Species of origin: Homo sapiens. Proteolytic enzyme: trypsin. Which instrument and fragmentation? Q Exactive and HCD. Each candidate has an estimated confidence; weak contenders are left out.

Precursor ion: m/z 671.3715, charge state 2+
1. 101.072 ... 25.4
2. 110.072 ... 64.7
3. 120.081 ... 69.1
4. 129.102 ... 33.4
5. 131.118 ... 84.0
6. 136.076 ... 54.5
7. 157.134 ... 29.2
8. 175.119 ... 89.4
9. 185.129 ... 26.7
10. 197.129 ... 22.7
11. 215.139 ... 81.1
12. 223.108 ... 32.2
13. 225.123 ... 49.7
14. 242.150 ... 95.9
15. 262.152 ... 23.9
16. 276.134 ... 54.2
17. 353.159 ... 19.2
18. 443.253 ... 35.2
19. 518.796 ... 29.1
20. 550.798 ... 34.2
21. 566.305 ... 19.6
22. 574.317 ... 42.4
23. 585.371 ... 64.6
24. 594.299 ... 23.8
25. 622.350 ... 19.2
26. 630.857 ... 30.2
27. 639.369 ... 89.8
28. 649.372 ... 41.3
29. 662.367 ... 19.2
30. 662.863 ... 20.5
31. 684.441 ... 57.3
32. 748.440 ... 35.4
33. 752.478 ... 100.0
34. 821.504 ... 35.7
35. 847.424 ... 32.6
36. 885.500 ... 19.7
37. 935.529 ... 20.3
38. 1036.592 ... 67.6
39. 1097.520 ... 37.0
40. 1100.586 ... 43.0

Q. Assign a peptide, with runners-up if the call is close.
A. LQTNHVTM(ox)LLR
P(correct): 0.99

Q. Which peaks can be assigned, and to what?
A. 101.072 (immonium Q); 110.072 (immonium H); 175.119 (y1); 225.123 (b2-17); 242.150 (b2); 353.159 (internal TNH); 443.253 (y7^2); 518.796 (y9-64^2); 550.798 (y9^2); 566.305 (a5); 585.371 (y5-64); 594.299 (b5); 639.369 (p-64^2); 649.372 (y5); 662.367 (p-18^2); 662.863 (p-17^2); 684.441 (y6-64); 748.440 (y6); 821.504 (y7-64); 885.500 (y7); 1036.592 (y9-64); 1100.586 (y9)

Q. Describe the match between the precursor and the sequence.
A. Since the calculated m/z is 671.3690, the error works out to +3.7 ppm.

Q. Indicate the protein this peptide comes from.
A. Ribosome quality control complex subunit NEMF (NEMF, O60524), residues 401 to 411.